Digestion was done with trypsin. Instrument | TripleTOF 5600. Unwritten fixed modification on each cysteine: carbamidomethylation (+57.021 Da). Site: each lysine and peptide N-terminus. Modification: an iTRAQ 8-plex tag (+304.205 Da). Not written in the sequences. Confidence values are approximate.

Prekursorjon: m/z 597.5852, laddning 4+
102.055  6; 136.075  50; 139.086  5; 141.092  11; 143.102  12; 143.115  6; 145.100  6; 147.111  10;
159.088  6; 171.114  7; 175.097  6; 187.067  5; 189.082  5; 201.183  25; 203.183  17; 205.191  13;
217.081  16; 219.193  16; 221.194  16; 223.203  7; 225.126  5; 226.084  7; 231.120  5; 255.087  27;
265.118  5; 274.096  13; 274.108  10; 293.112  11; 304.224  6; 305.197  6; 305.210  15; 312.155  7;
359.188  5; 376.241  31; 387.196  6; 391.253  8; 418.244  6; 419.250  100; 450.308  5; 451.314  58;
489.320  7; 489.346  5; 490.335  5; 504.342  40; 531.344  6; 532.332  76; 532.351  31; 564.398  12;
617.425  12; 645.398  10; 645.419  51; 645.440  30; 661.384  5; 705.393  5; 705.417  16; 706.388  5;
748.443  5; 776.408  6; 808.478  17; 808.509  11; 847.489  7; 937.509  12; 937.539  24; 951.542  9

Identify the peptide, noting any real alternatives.
1. NLLYELSEGIGSENLK [99%]

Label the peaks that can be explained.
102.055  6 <imm E>; 136.075  50 <imm Y>; 139.086  5 <?>; 141.092  11 <?>; 143.102  12 <?>; 143.115  6 <?>; 145.100  6 <?>; 147.111  10 <?>;
159.088  6 <?>; 171.114  7 <?>; 175.097  6 <?>; 187.067  5 <?>; 189.082  5 <?>; 201.183  25 <?>; 203.183  17 <?>; 205.191  13 <?>;
217.081  16 <int SE>; 219.193  16 <?>; 221.194  16 <?>; 223.203  7 <?>; 225.126  5 <?>; 226.084  7 <?>; 231.120  5 <?>; 255.087  27 <?>;
265.118  5 <int YE-CO>; 274.096  13 <?>; 274.108  10 <?>; 293.112  11 <int YE>; 304.224  6 <?>; 305.197  6 <?>; 305.210  15 <tag ion>; 312.155  7 <?>;
359.188  5 <?>; 376.241  31 <?>; 387.196  6 <?>; 391.253  8 <a1>; 418.244  6 <?>; 419.250  100 <b1>; 450.308  5 <?>; 451.314  58 <y1>;
489.320  7 <?>; 489.346  5 <?>; 490.335  5 <?>; 504.342  40 <a2>; 531.344  6 <?>; 532.332  76 <b2>; 532.351  31 <?>; 564.398  12 <y2>;
617.425  12 <a3>; 645.398  10 <?>; 645.419  51 <b3>; 645.440  30 <?>; 661.384  5 <?>; 705.393  5 <?>; 705.417  16 <?>; 706.388  5 <?>;
748.443  5 <?>; 776.408  6 <?>; 808.478  17 <b4>; 808.509  11 <?>; 847.489  7 <?>; 937.509  12 <?>; 937.539  24 <b5>; 951.542  9 <y6>

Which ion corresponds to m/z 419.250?
The ion b1 gives the peak at m/z 419.250; it corresponds to the first residue (N), charge 1+.

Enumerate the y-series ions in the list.
y1, y2 and y6.